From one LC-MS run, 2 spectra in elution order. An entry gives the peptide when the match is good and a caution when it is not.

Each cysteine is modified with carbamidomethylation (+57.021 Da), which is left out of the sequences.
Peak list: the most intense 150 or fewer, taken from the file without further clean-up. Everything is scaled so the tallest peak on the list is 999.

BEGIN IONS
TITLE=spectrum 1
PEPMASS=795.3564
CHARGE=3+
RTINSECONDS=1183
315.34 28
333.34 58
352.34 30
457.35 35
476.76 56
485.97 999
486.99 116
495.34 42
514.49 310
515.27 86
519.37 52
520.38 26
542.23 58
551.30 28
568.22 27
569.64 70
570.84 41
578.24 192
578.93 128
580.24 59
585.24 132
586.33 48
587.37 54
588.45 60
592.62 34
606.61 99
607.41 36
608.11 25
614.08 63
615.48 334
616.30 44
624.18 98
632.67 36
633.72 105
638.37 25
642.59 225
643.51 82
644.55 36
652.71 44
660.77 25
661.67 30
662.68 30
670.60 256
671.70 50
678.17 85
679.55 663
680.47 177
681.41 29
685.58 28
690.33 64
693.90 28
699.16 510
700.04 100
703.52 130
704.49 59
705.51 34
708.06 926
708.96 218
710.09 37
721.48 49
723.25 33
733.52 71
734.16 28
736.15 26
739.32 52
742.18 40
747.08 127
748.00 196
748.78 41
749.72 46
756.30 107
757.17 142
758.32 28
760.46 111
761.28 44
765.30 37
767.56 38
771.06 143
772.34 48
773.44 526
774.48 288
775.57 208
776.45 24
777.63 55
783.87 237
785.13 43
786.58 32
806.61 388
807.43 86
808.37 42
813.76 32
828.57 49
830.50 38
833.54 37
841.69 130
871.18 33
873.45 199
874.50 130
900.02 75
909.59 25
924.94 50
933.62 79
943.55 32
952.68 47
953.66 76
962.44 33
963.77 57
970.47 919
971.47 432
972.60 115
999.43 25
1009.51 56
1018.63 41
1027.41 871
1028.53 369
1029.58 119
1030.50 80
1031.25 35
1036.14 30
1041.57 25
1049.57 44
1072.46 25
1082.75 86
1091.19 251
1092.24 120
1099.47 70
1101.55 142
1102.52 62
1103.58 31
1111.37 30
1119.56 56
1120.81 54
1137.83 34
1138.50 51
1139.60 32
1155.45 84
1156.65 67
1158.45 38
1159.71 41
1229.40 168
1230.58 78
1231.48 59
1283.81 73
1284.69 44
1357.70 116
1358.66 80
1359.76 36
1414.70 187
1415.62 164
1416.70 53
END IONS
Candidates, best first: none found

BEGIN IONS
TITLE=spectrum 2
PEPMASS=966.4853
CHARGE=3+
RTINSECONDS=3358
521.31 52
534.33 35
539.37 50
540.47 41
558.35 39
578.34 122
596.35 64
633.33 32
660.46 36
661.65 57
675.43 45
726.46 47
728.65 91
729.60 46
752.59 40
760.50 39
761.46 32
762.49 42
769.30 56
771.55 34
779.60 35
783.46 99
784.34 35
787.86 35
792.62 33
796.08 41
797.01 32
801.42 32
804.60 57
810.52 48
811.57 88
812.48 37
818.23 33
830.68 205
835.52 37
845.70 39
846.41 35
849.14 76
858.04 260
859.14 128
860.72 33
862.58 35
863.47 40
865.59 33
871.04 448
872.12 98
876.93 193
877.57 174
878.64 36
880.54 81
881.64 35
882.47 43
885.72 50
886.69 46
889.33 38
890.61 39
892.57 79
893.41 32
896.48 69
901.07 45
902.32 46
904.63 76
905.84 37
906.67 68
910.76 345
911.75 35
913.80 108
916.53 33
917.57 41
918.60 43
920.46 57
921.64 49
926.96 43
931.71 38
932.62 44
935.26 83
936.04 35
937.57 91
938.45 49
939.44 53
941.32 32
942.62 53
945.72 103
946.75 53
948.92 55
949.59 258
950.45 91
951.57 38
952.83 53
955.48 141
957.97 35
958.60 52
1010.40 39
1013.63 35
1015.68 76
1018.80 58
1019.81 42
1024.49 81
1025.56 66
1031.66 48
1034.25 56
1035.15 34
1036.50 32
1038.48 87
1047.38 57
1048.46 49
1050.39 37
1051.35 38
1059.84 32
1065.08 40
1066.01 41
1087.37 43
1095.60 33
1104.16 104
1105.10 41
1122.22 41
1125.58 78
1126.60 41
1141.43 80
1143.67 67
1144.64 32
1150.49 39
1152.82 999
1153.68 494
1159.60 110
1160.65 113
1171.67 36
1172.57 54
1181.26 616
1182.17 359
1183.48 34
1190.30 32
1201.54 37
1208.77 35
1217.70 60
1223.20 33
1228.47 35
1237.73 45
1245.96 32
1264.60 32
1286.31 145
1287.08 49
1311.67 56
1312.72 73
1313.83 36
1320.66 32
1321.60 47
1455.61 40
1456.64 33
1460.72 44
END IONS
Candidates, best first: not identified

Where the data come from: Biological source: Rattus norvegicus. The study compares the extracellular matrix proteome of the outer fraction (capsule, subcapsular cells and zona glomerulosa) and the inner fraction (zona fasciculata/reticularis) of the rat adrenal cortex after decellularization. Samples from male and female rats (three pooled samples per sex and fraction, five animals each) were also compared by sex using label-free quantification. The protease here was trypsin. Instrument used: LTQ Orbitrap Velos. Fragmentation used: CID. MS2 resolution: low (0.5 m/z tolerance).